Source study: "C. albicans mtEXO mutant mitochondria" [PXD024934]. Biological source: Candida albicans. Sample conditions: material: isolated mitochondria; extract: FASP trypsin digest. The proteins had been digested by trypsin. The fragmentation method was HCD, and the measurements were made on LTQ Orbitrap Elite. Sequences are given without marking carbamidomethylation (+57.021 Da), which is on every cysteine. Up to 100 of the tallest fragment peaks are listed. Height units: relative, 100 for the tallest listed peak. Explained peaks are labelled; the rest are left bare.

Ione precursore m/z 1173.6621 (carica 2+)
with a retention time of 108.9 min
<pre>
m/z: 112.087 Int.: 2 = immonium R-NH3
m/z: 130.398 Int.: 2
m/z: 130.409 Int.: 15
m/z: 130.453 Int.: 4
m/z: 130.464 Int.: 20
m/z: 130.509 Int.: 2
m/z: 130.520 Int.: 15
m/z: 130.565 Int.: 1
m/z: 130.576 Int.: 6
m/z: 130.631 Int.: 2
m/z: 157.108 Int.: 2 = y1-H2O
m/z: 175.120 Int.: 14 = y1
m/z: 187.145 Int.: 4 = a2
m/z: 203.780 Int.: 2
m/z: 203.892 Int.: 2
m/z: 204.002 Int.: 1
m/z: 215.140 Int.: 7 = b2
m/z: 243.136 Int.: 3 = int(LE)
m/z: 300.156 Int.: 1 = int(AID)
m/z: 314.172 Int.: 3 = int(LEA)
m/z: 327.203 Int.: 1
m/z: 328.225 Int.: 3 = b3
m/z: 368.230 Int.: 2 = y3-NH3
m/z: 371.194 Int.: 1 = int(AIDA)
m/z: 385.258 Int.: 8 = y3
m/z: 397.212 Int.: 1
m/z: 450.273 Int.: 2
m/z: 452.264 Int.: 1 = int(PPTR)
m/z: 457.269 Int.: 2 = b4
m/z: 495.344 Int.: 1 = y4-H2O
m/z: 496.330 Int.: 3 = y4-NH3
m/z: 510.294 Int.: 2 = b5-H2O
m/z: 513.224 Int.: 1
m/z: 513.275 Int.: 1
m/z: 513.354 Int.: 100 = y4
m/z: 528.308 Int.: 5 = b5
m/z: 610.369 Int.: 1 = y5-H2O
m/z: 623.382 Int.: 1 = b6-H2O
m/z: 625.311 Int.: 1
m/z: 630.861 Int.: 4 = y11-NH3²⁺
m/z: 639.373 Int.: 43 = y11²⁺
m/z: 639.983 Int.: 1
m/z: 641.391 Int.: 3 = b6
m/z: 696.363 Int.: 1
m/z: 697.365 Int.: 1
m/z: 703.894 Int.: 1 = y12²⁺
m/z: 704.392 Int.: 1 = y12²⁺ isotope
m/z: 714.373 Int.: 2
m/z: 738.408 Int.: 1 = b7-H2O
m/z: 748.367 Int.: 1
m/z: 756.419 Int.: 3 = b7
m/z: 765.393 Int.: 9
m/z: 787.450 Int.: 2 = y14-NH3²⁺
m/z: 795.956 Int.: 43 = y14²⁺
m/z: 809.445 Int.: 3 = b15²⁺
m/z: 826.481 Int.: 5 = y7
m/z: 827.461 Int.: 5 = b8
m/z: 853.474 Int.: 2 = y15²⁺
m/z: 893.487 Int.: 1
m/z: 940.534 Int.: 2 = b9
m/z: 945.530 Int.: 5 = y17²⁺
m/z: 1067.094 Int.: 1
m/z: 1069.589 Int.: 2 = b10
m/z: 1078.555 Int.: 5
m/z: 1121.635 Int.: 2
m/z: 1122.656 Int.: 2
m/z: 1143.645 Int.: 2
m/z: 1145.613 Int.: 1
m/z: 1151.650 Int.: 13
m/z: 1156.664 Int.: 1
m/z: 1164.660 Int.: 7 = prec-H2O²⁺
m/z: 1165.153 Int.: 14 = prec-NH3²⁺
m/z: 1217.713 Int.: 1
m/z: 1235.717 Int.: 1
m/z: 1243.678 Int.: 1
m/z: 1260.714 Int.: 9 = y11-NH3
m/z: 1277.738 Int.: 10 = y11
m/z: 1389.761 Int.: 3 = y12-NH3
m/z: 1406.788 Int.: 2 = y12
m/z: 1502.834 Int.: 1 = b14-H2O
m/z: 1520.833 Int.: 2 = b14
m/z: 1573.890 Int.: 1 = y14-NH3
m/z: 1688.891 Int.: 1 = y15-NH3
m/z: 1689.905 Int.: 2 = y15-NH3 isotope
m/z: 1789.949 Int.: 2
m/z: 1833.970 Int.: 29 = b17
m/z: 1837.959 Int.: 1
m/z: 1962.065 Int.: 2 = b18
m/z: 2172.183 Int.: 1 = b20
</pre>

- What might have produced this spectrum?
  TLLEAIDAIEPPTRPTDKPLR
Chance of being right: 99%